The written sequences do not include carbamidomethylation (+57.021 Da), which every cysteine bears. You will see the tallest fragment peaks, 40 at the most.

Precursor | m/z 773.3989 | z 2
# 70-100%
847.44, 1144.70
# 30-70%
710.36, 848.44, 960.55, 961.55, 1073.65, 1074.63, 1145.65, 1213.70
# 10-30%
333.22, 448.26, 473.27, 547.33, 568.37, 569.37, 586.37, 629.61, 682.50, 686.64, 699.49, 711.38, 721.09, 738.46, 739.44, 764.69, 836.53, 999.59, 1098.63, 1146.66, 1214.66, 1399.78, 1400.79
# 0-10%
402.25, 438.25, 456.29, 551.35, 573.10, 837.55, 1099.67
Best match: SSNIALIHYVDGEK
Certainty: high
Modified residues: none; Chemical formula: C68H108N18O23; Calculated mass: 1544.7835 Da; Mass error: -0.1 ppm; Share of listed intensity explained: 93%; Cleavages seen: 11 of 13; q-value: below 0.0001; Protein match: Large ribosomal subunit protein uL2 (rplB, A0AAC9W2M6); Residues: 88-101; Taxon: Eubacterium limosum; Measured neutral mass: 1544.783 Da; Order not fixed by the main ion series: G12-E13
Fragment matches:
  333.22 y3
  402.25 b4
  448.26 y4
  456.29 b5-NH3
  473.27 b5
  547.33 y5
  568.37 b6-H2O
  569.37 b6-NH3
  573.10 y10^2
  586.37 b6
  629.61 y11^2
  682.50 b7-NH3
  686.64 y12^2
  699.49 b7
  710.36 y6
  711.38 y6+i
  721.09 y13-H2O^2
  764.69 precursor-H2O^2
  836.53 b8
  837.55 b8+i
  847.44 y7
  848.44 y7+i
  960.55 y8
  961.55 y8+i
  999.59 b9
  1073.65 y9
  1074.63 y9+i
  1098.63 b10
  1099.67 b10+i
  1144.70 y10
  1145.65 y10+i
  1213.70 b11
  1214.66 b11+i
  1399.78 b13
  1400.79 b13+i

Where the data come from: The sample material stems from Eubacterium limosum. Experimental condition: strain: ATCC 8486; material: cells; medium: defined medium with 50 mM proline betaine; treatment: growth substrate proline betaine. Enzyme: trypsin. The instrument in this experiment was Orbitrap Fusion. Low-resolution MS/MS; allow 0.5 m/z on fragment masses.